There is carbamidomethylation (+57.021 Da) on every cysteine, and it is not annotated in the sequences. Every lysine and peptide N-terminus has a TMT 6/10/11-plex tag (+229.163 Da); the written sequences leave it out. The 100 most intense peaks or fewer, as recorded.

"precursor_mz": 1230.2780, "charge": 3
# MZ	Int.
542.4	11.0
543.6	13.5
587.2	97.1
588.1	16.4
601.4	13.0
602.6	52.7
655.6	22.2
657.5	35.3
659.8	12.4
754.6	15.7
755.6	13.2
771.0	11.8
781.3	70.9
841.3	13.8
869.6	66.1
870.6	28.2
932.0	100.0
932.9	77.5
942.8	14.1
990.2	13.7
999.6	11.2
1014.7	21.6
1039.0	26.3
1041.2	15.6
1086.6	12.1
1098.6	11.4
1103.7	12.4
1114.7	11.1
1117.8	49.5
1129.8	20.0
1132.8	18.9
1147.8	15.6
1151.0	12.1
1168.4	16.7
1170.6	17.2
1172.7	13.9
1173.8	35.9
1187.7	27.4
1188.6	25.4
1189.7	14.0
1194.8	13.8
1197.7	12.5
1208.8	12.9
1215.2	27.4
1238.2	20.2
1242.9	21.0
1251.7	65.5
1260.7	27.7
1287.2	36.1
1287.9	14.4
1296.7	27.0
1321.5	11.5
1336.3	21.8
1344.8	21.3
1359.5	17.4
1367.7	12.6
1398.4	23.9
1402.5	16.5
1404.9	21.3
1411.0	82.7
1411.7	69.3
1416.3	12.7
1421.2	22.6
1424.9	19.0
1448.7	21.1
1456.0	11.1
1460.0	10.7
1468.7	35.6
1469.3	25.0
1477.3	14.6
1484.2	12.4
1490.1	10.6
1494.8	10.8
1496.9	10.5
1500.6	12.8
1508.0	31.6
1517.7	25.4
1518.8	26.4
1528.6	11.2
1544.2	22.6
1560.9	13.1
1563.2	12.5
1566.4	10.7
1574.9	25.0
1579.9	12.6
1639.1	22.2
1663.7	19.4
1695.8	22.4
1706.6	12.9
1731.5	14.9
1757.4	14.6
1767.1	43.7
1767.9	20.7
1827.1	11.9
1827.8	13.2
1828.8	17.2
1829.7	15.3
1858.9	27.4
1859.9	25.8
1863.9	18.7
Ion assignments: none
Sequences that fit: unassigned
Measured neutral mass: 3687.812 Da

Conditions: Organism: Homo sapiens. The digesting enzyme was trypsin. Spectra were acquired by CID fragmentation; the instrument was Orbitrap Fusion Lumos. Low-resolution MS/MS; allow 0.5 m/z on fragment masses.